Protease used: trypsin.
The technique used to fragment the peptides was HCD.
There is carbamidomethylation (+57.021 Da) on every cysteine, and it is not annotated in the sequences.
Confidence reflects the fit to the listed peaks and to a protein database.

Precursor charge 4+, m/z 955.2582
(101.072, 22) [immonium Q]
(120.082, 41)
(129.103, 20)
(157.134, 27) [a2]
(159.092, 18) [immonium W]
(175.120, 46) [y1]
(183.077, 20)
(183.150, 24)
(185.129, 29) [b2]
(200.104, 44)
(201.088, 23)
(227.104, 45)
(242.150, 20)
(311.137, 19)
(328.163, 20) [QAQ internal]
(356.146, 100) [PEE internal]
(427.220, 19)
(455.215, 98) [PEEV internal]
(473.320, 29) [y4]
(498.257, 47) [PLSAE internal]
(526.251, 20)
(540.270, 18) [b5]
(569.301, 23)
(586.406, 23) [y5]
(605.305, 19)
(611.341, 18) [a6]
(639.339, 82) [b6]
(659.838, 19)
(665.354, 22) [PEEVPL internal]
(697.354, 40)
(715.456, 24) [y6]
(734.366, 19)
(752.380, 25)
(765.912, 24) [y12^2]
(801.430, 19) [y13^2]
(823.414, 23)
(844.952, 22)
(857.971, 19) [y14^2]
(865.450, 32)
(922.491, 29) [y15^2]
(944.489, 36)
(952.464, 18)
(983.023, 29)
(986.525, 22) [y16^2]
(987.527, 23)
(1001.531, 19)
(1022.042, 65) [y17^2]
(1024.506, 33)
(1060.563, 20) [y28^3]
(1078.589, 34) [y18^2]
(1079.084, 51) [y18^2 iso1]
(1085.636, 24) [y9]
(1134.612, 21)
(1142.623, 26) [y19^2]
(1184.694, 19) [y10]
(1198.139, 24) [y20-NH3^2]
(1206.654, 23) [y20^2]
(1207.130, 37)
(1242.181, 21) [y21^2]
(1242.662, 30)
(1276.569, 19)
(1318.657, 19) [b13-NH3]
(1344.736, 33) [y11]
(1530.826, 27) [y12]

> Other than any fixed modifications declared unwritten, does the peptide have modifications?
The answer is no.

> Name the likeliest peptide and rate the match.
LAPEEVPLSAEAQAQQLAQELAWCVEQLELGLKR
How sure: 99%
Also possible: none found

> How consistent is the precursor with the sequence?
Theoretical m/z 955.2503; mass error +8.3 ppm.

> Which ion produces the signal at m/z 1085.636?
Identity of m/z 1085.636: y9 - the last 9 residues (EQLELGLKR), charge 1+.